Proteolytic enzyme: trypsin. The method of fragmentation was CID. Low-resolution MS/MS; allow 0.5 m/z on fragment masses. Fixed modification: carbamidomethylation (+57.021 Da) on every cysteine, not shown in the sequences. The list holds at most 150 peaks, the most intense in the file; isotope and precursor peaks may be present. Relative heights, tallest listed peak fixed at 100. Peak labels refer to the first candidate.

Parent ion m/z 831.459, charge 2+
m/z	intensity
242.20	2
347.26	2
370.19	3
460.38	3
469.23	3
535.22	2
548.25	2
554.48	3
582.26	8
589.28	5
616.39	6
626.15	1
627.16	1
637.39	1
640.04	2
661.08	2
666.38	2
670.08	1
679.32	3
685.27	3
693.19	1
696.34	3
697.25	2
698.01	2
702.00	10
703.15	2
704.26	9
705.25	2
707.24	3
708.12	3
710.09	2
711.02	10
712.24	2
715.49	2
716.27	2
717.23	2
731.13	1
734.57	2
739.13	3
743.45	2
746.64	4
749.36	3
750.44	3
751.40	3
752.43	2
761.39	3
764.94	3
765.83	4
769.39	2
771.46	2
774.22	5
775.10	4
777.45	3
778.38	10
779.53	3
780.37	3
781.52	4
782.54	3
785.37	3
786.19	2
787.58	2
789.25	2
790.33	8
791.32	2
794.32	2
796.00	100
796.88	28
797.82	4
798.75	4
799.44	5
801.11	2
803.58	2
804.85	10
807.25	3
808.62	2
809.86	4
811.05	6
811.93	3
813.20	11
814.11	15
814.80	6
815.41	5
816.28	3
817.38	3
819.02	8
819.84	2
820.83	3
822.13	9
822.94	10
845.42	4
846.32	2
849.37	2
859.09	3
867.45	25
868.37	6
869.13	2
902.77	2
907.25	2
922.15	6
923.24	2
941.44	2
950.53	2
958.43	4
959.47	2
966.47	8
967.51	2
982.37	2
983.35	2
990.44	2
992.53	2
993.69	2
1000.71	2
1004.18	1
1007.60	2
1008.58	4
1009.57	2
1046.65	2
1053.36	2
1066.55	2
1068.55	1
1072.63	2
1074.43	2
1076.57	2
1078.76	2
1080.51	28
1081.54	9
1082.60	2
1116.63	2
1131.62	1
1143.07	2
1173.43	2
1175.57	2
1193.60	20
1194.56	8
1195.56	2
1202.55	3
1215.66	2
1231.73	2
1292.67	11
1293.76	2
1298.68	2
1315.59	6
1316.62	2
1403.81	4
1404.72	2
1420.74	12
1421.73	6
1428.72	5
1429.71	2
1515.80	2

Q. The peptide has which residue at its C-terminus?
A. Lysine, written K.

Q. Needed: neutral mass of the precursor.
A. The calculation (m/z − 1.00728) × 2 returns 1660.903 Da.

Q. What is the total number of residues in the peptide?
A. The peptide has 14 residues.

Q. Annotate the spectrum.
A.
- b_2, 242.20
- y_3, 347.26
- b_3, 370.19
- y_4, 460.38
- b_4, 469.23
- b_5, 582.26
- y_5, 589.28
- b_6-NH3, 679.32
- b_6, 696.34
- y_12-H2O^2+, 702.00
- y_6, 704.26
- y_6 isotope, 705.25
- y_12^2+, 711.02
- b_7-H2O, 777.45
- b_7-NH3, 778.38
- b_7-NH3 isotope, 779.53
- precursor-H2O^2+, 822.13
- y_7, 867.45
- y_7 isotope, 868.37
- b_8, 958.43
- b_8 isotope, 959.47
- y_8, 966.47
- y_8 isotope, 967.51
- y_9, 1080.51
- y_9 isotope, 1081.54
- y_10, 1193.60
- y_10 isotope, 1194.56
- b_10, 1202.55
- y_11, 1292.67
- y_11 isotope, 1293.76
- b_11, 1315.59
- b_11 isotope, 1316.62
- y_12, 1420.74
- y_12 isotope, 1421.73
- b_12, 1428.72
- b_12 isotope, 1429.71

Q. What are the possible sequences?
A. LQQVLNVYDEILSK
Probability: 0.99

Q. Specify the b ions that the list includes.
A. b2, b3, b4, b5, b6, b8, b10, b11 and b12.

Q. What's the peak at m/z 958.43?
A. The m/z 958.43 peak is b_8, meaning the first 8 residues (LQQVLNVY), charge 1+.

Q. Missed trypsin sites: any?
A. None.